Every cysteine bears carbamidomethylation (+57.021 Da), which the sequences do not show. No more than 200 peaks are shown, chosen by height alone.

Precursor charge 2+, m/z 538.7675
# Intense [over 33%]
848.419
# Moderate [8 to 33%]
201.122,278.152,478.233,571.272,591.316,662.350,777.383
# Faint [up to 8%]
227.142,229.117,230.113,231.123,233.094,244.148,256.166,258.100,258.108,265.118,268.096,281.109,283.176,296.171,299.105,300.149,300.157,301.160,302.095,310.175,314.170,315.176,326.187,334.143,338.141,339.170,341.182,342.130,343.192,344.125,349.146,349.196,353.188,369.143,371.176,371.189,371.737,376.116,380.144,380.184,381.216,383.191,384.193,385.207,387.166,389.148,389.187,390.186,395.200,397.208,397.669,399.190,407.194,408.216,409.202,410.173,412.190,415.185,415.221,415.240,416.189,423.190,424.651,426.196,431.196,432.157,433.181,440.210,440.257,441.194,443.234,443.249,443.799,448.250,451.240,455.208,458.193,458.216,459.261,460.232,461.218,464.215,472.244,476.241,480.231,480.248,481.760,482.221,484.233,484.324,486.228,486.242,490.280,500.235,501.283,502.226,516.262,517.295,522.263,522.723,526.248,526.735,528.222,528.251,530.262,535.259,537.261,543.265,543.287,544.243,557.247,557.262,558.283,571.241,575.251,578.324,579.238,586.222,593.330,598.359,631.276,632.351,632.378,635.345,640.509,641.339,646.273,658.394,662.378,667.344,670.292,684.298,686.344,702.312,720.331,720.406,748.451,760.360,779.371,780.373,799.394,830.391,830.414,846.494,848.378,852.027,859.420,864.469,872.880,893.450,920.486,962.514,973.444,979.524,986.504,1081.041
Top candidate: DIADALAEMK
ID confidence: high, 99%
Cleavages seen: 7 of 9 | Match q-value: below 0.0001 | Protein's organism: Caulobacter vibrioides | Neutral mass: 1075.520 Da | Stretches of unproven order: D1-I2, M9-K10
Fragment ions: a(2) at 201.122 | b(2) at 229.117 | internal-ALA at 256.166 | internal-ADA at 258.108 | y(2) at 278.152 | b(3) at 300.157 | internal-LAE at 314.170 | internal-IADA at 371.189 | y(7)-H2O++ at 380.184 | internal-ALAE at 385.207 | y(7)++ at 389.187 | y(3) at 407.194 | b(4) at 415.185 | b(4) M+1 at 416.189 | y(9)-H2O++ at 472.244 | y(4) at 478.233 | b(5) at 486.228 | prec-NH3++ at 530.262 | y(5) at 591.316 | y(6) at 662.350 | y(7)-NH3 at 760.360 | y(7) at 777.383 | b(8) at 799.394 | y(8)-H2O at 830.414 | y(8) at 848.419

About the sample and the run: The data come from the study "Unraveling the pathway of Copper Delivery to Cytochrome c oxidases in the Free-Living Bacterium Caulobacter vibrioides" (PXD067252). Material from Caulobacter vibrioides NA1000 was analysed. Sample details: strain: NA1000; material: whole cells. For digestion, trypsin was used. Recorded on timsTOF Pro.